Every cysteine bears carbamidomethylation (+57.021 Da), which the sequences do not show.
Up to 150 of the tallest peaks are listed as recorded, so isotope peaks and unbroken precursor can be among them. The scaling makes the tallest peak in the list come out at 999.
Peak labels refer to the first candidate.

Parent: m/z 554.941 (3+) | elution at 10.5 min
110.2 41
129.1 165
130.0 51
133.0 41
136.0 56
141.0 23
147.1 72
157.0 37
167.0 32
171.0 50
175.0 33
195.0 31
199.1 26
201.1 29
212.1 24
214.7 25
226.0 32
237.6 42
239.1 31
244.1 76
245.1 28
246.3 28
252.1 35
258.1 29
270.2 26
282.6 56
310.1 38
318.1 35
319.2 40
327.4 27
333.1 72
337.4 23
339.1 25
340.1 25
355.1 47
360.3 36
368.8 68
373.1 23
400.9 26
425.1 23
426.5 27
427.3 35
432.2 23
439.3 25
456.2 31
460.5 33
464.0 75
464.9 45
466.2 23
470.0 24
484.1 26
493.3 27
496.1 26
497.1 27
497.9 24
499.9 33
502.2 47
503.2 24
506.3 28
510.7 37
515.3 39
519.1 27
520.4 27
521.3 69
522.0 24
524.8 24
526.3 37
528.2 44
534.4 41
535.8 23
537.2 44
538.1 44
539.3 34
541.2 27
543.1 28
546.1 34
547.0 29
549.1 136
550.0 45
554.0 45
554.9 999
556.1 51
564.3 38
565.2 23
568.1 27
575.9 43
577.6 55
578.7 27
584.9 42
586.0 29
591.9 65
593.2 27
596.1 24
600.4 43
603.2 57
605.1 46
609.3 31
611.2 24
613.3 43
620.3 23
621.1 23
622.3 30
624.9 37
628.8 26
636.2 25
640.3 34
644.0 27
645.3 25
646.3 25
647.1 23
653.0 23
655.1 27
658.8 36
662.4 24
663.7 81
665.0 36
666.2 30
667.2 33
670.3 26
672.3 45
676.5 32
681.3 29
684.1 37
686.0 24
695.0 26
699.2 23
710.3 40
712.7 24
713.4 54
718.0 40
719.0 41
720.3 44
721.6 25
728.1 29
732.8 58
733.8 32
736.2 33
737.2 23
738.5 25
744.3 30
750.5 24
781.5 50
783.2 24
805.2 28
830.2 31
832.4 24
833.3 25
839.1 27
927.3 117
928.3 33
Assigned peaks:
* 147.1 = y1
* 244.1 = y2
* 373.1 = y3
* 502.2 = y4
* 672.3 = y6
* 927.3 = y9
* 464.0 = y9(2+)
* 499.9 = y10(2+)
* 732.8 = y14(2+)
* 781.5 = y15(2+)
* 521.3 = y15(3+)
* 199.1 = b2
* 528.2 = b5
* 333.1 = b6(2+)
* 368.8 = b7(2+)
* 833.3 = b8
* 129.1 = y1-H2O
* 549.1 = prec-H2O(3+)
* 928.3 = y9 iso1
Candidate sequences: {"TPSQNHAPSAAVEEPK": "very high, 99%"}
Matched intensity: 19%
Organism: Drosophila melanogaster
Order taken from the database: S3-N5, S9-A10, A11-V12

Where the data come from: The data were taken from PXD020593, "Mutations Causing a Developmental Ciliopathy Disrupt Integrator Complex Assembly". Species in the dataset: Drosophila melanogaster and Homo sapiens. Recorded for this sample: strain: S2. Protease for the digest: trypsin. The data come from Orbitrap Fusion. Low-resolution MS/MS; allow 0.5 m/z on fragment masses.